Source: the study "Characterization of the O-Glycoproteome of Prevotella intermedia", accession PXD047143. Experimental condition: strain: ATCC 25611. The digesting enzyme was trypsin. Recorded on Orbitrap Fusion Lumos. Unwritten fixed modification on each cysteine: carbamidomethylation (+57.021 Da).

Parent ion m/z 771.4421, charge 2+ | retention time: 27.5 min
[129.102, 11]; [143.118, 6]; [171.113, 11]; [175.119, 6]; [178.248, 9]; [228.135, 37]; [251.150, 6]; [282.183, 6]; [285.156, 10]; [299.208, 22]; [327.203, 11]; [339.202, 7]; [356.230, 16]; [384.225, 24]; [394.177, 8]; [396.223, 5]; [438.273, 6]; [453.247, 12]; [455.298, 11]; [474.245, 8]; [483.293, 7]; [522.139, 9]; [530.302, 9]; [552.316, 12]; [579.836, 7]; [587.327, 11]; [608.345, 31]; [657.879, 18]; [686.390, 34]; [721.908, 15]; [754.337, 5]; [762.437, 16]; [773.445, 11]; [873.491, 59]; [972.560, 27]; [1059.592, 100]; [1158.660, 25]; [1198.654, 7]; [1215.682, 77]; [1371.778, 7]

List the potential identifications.
VAGVGVSVTGKLNANR - almost certain

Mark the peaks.
175.119 y1; 474.245 y4; 587.327 y5; 873.491 y8; 972.560 y9; 1059.592 y10; 530.302 y10++; 1158.660 y11; 579.836 y11++; 1215.682 y12; 608.345 y12++; 657.879 y13++; 1371.778 y14; 686.390 y14++; 721.908 y15++; 171.113 b2; 228.135 b3; 327.203 b4; 384.225 b5; 483.293 b6; 1198.654 y12-NH3; 552.316 b7-H2O; 143.118 a2; 299.208 a4; 356.230 a5; 455.298 a6; 762.437 precursor-H2O++; 285.156 int AGVG

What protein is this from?
Hemin-binding protein (PIOMA14_I_0629, A0A0S3UHY7), residues 438 to 453; it is shared, with other genes numbering 3.

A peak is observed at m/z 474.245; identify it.
You are looking at y4 at m/z 474.245, which corresponds to the last 4 residues (NANR), charge 1+.

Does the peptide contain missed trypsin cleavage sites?
Missed cleavages: 1; C-terminal to K11.